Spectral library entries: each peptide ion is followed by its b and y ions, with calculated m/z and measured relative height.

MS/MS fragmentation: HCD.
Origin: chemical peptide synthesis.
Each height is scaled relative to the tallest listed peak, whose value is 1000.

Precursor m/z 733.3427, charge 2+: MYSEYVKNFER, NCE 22
mz=175.119 int=224 y1
mz=295.111 int=207 b2
mz=565.273 int=369 y4
mz=586.291 int=1000 y9^2+
mz=667.822 int=330 y10^2+
mz=674.249 int=109 b5
mz=693.368 int=531 y5
mz=773.317 int=225 b6
mz=792.436 int=383 y6
mz=955.500 int=270 y7
mz=1171.574 int=374 y9
mz=1291.566 int=71 b10

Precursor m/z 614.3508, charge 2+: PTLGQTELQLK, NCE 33
mz=147.113 int=968 y1
mz=199.108 int=1000 b2
mz=260.197 int=491 y2
mz=312.192 int=120 b3
mz=369.213 int=116 b4
mz=388.255 int=190 y3
mz=497.272 int=95 b5
mz=501.340 int=227 y4
mz=598.320 int=80 b6
mz=630.382 int=139 y5
mz=727.362 int=198 b7
mz=731.430 int=315 y6
mz=840.446 int=90 b8
mz=859.488 int=120 y7
mz=916.510 int=923 y8
mz=968.505 int=137 b9
mz=1029.594 int=676 y9
mz=1130.642 int=356 y10

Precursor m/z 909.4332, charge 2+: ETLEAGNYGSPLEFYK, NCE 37
mz=147.113 int=342 y1
mz=231.098 int=476 b2
mz=310.176 int=584 y2
mz=344.182 int=224 b3
mz=457.245 int=694 y3
mz=473.224 int=88 b4
mz=544.261 int=26 b5
mz=586.287 int=485 y4
mz=601.283 int=37 b6
mz=699.371 int=82 y5
mz=715.326 int=20 b7
mz=794.388 int=68 y14^2+
mz=796.424 int=1000 y6
mz=883.456 int=204 y7
mz=940.477 int=419 y8
mz=1103.541 int=181 y9
mz=1217.584 int=38 y10
mz=1274.605 int=170 y11
mz=1345.642 int=116 y12
mz=1474.685 int=30 y13

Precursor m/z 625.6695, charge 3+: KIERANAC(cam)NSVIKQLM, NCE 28
mz=150.058 int=695 y1
mz=242.186 int=187 b2
mz=263.142 int=288 y2
mz=391.201 int=111 y3
mz=472.243 int=316 b8^2+
mz=519.296 int=295 y4
mz=529.264 int=155 b9^2+
mz=572.780 int=307 b10^2+
mz=622.314 int=706 b11^2+
mz=632.380 int=278 y5
mz=678.856 int=512 b12^2+
mz=731.448 int=107 y6
mz=742.904 int=446 b13^2+
mz=806.933 int=1000 b14^2+
mz=817.411 int=210 y14^2+
mz=863.475 int=587 b15^2+
mz=873.953 int=306 y15^2+
mz=932.523 int=117 y8
mz=943.478 int=103 b8

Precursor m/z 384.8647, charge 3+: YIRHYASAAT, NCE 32
mz=120.066 int=1000 y1
mz=285.661 int=151 b4^2+
mz=367.193 int=378 b5^2+
mz=402.711 int=360 b6^2+
mz=433.256 int=232 b3
mz=446.227 int=385 b7^2+
mz=481.746 int=47 b8^2+
mz=570.315 int=899 b4
mz=733.378 int=120 b5
mz=804.415 int=45 b6
mz=891.447 int=77 b7

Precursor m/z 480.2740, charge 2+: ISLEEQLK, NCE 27
mz=147.113 int=35 y1
mz=201.123 int=276 b2
mz=260.197 int=26 y2
mz=314.207 int=6 b3
mz=380.216 int=85 y6^2+
mz=388.255 int=30 y3
mz=423.732 int=18 y7^2+
mz=443.250 int=6 b4
mz=517.298 int=124 y4
mz=646.341 int=297 y5
mz=700.351 int=21 b6
mz=759.425 int=694 y6
mz=846.457 int=1000 y7

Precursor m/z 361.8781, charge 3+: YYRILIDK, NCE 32
mz=147.113 int=925 y1
mz=242.121 int=42 b3^2+
mz=262.140 int=1000 y2
mz=298.663 int=8 b4^2+
mz=327.134 int=28 b2
mz=375.224 int=240 y3
mz=379.250 int=100 y6^2+
mz=460.782 int=418 y7^2+
mz=483.235 int=332 b3
mz=488.308 int=70 y4
mz=596.319 int=97 b4
mz=601.392 int=29 y5
mz=709.403 int=66 b5

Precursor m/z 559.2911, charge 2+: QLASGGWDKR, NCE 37
mz=175.119 int=304 y1
mz=242.150 int=124 b2
mz=303.214 int=1000 y2
mz=313.187 int=74 b3
mz=331.174 int=56 y5^2+
mz=359.685 int=114 y6^2+
mz=400.219 int=8 b4
mz=403.201 int=171 y7^2+
mz=418.241 int=74 y3
mz=438.720 int=63 y8^2+
mz=495.262 int=14 y9^2+
mz=514.262 int=5 b6
mz=604.320 int=52 y4
mz=661.342 int=121 y5
mz=700.341 int=9 b7
mz=718.363 int=314 y6
mz=805.395 int=430 y7
mz=876.432 int=633 y8
mz=989.516 int=63 y9

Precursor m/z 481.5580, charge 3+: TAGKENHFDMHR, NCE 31
mz=173.092 int=292 b2
mz=175.119 int=431 y1
mz=353.160 int=50 y5^2+
mz=421.690 int=70 y6^2+
mz=443.214 int=271 b8^2+
mz=443.218 int=271 y3
mz=478.711 int=78 y7^2+
mz=543.233 int=131 y8^2+
mz=558.245 int=303 y4
mz=607.280 int=61 y9^2+
mz=635.791 int=1000 y10^2+
mz=671.309 int=300 y11^2+
mz=705.314 int=326 y5
mz=738.353 int=68 b7
mz=956.416 int=75 y7

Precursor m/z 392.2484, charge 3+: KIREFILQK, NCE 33
mz=138.089 int=5 y2^2+
mz=147.113 int=1000 y1
mz=194.631 int=26 y3^2+
mz=199.647 int=6 b3^2+
mz=242.186 int=20 b2
mz=251.173 int=10 y4^2+
mz=264.169 int=57 b4^2+
mz=275.171 int=328 y2
mz=324.708 int=7 y5^2+
mz=337.703 int=304 b5^2+
mz=388.255 int=474 y3
mz=394.245 int=388 b6^2+
mz=398.287 int=43 b3
mz=450.787 int=116 b7^2+
mz=467.279 int=131 y7^2+
mz=501.340 int=85 y4
mz=514.816 int=28 b8^2+
mz=523.821 int=549 y8^2+
mz=527.330 int=69 b4
mz=648.408 int=24 y5
mz=674.398 int=259 b5
mz=777.451 int=14 y6
mz=787.482 int=391 b6

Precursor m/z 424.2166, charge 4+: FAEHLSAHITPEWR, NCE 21
mz=175.119 int=16 y1
mz=219.113 int=63 b2
mz=243.111 int=35 b4^2+
mz=294.150 int=475 y4^2+
mz=298.480 int=29 b8^3+
mz=299.653 int=15 b5^2+
mz=336.175 int=70 b9^3+
mz=343.169 int=4 b6^2+
mz=344.674 int=110 y5^2+
mz=348.155 int=5 b3
mz=361.198 int=208 y2
mz=369.858 int=680 b10^3+
mz=401.216 int=9 y6^2+
mz=402.208 int=19 b11^3+
mz=403.884 int=23 y10^3+
mz=445.223 int=89 b12^3+
mz=447.217 int=608 b8^2+
mz=449.570 int=91 y11^3+
mz=469.746 int=24 y7^2+
mz=485.214 int=61 b4
mz=490.241 int=68 y3
mz=492.585 int=219 y12^3+
mz=503.759 int=138 b9^2+
mz=505.264 int=23 y8^2+
mz=516.264 int=1000 y13^3+
mz=548.780 int=102 y9^2+
mz=554.283 int=152 b10^2+
mz=587.294 int=913 y4
mz=598.298 int=7 b5
mz=602.809 int=5 b11^2+
mz=605.322 int=86 y10^2+
mz=667.330 int=7 b12^2+
mz=673.852 int=31 y11^2+
mz=685.330 int=4 b6
mz=688.341 int=147 y5
mz=756.367 int=35 b7
mz=801.425 int=24 y6
mz=893.426 int=34 b8

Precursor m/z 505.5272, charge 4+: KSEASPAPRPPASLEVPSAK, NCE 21
mz=147.113 int=12 y1
mz=201.621 int=111 y4^2+
mz=218.150 int=16 y2
mz=251.155 int=43 y5^2+
mz=252.127 int=16 b5^2+
mz=300.653 int=285 b6^2+
mz=305.182 int=25 y3
mz=315.676 int=21 y6^2+
mz=336.172 int=114 b7^2+
mz=341.186 int=13 b10^3+
mz=372.219 int=117 y7^2+
mz=397.216 int=5 b12^3+
mz=402.235 int=624 y4
mz=415.735 int=46 y8^2+
mz=416.214 int=49 b4
mz=426.226 int=37 b13^3+
mz=450.258 int=39 y13^3+
mz=462.749 int=16 b9^2+
mz=463.921 int=14 b14^3+
mz=501.303 int=358 y5
mz=503.246 int=253 b5
mz=506.288 int=461 y15^3+
mz=506.935 int=128 b15^3+
mz=511.275 int=22 b10^2+
mz=539.958 int=9 b16^3+
mz=595.320 int=303 b12^2+
mz=630.346 int=915 y6
mz=638.836 int=1000 b13^2+
mz=671.336 int=49 b7
mz=674.883 int=989 y13^2+
mz=695.378 int=419 b14^2+
mz=710.401 int=53 y14^2+
mz=743.430 int=65 y7
mz=758.928 int=92 y15^2+
mz=759.899 int=621 b15^2+
mz=809.433 int=64 b16^2+
mz=830.462 int=41 y8